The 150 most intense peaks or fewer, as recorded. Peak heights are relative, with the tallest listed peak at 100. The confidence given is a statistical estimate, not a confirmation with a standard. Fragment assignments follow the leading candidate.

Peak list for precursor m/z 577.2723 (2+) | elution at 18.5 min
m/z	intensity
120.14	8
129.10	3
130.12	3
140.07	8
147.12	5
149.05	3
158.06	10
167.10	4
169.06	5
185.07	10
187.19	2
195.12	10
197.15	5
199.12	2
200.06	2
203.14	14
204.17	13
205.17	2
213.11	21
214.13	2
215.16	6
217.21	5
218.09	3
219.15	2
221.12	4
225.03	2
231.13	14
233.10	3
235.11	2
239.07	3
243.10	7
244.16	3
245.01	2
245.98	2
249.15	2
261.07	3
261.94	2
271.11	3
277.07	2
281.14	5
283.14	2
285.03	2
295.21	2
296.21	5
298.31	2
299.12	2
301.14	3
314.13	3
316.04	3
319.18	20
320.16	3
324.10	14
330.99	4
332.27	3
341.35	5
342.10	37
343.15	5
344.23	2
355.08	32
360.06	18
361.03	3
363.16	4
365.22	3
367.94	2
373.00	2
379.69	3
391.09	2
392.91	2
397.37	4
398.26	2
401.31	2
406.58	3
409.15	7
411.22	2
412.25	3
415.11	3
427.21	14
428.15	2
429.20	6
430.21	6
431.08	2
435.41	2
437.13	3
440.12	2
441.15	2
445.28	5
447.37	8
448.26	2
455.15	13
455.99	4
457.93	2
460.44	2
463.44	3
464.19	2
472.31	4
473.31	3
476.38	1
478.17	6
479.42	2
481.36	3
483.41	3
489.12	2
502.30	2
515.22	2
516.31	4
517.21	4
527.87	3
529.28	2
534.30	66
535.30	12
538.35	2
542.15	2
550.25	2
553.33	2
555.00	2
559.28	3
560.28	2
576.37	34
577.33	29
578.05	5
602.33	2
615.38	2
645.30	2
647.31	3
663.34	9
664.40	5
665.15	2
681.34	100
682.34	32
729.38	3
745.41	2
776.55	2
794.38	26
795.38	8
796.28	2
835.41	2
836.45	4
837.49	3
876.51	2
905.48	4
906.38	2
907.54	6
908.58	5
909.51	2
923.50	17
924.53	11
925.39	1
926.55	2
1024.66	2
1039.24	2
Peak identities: 147.12 y1 +K; 204.17 y2 +G; 319.18 y3 +D; 534.30 y5 +SQ; 681.34 y6 +F; 794.38 y7 +I; 923.50 y8 +E; 231.13 b2 +ET; 360.06 b3 +E; 129.10 y1-H2O; 301.14 y3-H2O; 429.20 y4-H2O; 430.21 y4-NH3; 516.31 y5-H2O; 517.21 y5-NH3; 663.34 y6-H2O; 905.48 y8-H2O; 213.11 b2-H2O; 342.10 b3-H2O; 455.15 b4-H2O; 602.33 b5-H2O; 203.14 a2; 445.28 a4; 120.14 imm(F); 361.03 b3 13C; 431.08 y4-NH3 13C; 455.99 b4-H2O 13C; 535.30 y5 13C; 682.34 y6 13C; 795.38 y7 13C; 906.38 y8-H2O 13C; 924.53 y8 13C
Potential peptides:
1. ETEIFSQDGK [very high, 99%]
Chemical formula: C49H76N12O20 | Mass error: +0.1 ppm | From protein: Copper amine oxidase domain protein (Ccel_0901, B8I8P0) | Location: 159-168 | Taxon: Ruminiclostridium cellulolyticum | Order not shown by the fragments: E1-T2, S6-Q7

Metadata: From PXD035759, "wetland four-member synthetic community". Sample conditions: organism: Ruminiclostridium cellulolyticum + Desulfovibrio vulgaris + Methanospirillum hungatei + Methanosaeta concilii; strain: H10 + Hildenborough + JF-1 + GP6; material: cells (quad-culture cell pellet); medium: modified VM medium with 10 g/L cellulose. Proteins were proteolysed with trypsin. MS/MS on LTQ Orbitrap Elite, fragmentation by HCD. MS2 resolution: low (0.5 m/z tolerance).